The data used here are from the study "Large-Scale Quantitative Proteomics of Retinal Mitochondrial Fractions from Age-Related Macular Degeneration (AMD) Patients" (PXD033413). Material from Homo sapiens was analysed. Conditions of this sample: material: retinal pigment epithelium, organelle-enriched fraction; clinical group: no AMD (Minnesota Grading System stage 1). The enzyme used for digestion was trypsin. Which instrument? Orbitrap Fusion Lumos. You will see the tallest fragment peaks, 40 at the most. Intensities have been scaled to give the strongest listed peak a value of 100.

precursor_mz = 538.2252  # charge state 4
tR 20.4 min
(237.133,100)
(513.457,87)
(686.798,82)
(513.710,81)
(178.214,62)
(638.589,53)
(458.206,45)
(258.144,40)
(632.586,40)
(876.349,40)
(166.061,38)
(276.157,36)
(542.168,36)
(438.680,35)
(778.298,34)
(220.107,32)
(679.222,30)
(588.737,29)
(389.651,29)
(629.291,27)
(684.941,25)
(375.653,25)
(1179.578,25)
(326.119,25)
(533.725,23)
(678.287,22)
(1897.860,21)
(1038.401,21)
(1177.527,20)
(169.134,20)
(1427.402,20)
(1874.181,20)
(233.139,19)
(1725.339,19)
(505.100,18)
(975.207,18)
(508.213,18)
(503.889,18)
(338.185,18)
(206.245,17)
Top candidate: VHEC[+57.0215]DHPVYHSC[+57.0215]HSEEK
Estimated probability: 0.90
Molecular formula: C89H128N28O31S2
Monoisotopic mass: 2148.8742 Da
Precursor mass error: -1.2 ppm
Share of listed intensity explained: 61%
Backbone bonds with an ion: 8 of 16
Protein: Transcriptional repressor NF-X1 (NFX1, Q12986)
Position in protein: 775-791
Peak identities:
276.157 y2 +EK
629.291 y5 +HSE
876.349 y7 +SC[+57.0215]
438.680 y7(2+)
588.737 y9(2+) +YH
686.798 y11(2+) +PV
458.206 y11(3+)
503.889 y12(3+) +H
638.589 y15(3+) +EC[+57.0215]D
513.457 y16(4+) +H
237.133 b2 +VH
778.298 b6
389.651 b6(2+)
258.144 y2-H2O
678.287 y11-NH3(2+)
338.185 a3
533.725 precursor-H2O(4+)
542.168 int(HEC[+57.0215]D)
513.710 y16(4+) M+1